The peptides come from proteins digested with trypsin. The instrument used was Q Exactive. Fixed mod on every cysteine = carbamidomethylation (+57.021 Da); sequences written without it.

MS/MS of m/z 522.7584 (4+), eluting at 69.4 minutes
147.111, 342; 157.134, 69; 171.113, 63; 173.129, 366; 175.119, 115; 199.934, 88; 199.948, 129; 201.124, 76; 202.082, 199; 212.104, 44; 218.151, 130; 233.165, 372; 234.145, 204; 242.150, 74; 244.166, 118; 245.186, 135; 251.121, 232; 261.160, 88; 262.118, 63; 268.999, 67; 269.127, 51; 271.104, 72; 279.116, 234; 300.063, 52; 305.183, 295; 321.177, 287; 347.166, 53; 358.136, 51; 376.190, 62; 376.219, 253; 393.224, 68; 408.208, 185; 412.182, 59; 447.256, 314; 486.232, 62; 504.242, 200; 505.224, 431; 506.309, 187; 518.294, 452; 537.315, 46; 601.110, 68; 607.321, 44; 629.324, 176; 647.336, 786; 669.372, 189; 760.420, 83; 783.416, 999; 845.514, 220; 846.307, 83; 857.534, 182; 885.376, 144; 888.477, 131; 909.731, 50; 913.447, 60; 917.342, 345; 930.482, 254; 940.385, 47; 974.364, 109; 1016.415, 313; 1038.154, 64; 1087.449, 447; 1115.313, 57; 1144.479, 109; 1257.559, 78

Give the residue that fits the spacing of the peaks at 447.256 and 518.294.
The spacing comes out at 71.038. That corresponds to alanine (A), residue mass 71.037.

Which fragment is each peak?
y7 at 647.34, y6 at 518.29, b10 at 1087.45, y1 at 147.11, y5 at 447.26, b9 at 1016.42, y3 at 305.18, y4 at 376.22, y7-H2O at 629.32, b8 at 885.38, y10 at 888.48, y2 at 218.15, y8 at 760.42, b12 at 1257.56, y2-NH3 at 201.12, internal-ALG at 242.15, b2 at 171.11

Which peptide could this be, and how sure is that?
1. GIFAHN(+0.98)DEMALGAIEAAASAK (highly likely)

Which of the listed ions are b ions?
b2, b8, b9, b10 and b12.

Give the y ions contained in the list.
y1, y2, y3, y4, y5, y6, y7, y8 and y10.

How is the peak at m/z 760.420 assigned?
That peak, m/z 760.420, is y8: the last 8 residues (IEAAASAK), charge 1+.

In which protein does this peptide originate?
D-ribose ABC transporter substrate-binding protein (FUT82_10675, A0AAE6M819, Treponema phagedenis), residues 212 to 232; it is shared, with other genes numbering 1.